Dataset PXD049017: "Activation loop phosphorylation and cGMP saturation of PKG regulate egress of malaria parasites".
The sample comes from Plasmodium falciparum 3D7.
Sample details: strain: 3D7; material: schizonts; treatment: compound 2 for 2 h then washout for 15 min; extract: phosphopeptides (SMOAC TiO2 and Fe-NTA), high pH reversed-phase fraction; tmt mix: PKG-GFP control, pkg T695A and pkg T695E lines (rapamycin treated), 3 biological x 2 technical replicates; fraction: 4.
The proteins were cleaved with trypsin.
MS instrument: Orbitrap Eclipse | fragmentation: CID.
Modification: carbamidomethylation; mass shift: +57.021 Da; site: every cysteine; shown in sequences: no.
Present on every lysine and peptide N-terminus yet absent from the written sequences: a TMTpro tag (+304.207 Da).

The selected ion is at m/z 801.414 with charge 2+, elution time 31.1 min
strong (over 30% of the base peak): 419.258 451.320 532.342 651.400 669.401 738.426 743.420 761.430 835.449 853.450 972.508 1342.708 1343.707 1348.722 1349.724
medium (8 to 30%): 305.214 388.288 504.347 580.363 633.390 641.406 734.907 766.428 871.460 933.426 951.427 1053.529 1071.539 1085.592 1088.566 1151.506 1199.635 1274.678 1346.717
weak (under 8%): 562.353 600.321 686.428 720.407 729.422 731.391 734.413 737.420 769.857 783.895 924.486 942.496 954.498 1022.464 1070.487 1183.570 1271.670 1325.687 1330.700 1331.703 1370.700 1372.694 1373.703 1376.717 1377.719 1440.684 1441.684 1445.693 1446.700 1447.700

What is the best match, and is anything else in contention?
{"NIHS[+79.9663]DAEK": 0.99}

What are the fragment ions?
451.320,y1
580.363,y2
651.400,y3
766.428,y4
933.426,y5
1070.487,y6
1183.570,y7
419.258,b1
532.342,b2
669.401,b3
951.427,b5
1022.464,b6
1151.506,b7
562.353,y2-H2O
633.390,y3-H2O
835.449,y5-H3PO4
972.508,y6-H3PO4
1085.592,y7-H3PO4
738.426,b4-H3PO4
853.450,b5-H3PO4
924.486,b6-H3PO4
1053.529,b7-H3PO4
504.347,a2
641.406,a3
305.214,tag ion

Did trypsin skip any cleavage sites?
No missed sites.

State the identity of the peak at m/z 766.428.
The peak at m/z 766.428 comes from y4, that is, the last 4 residues (DAEK), charge 1+.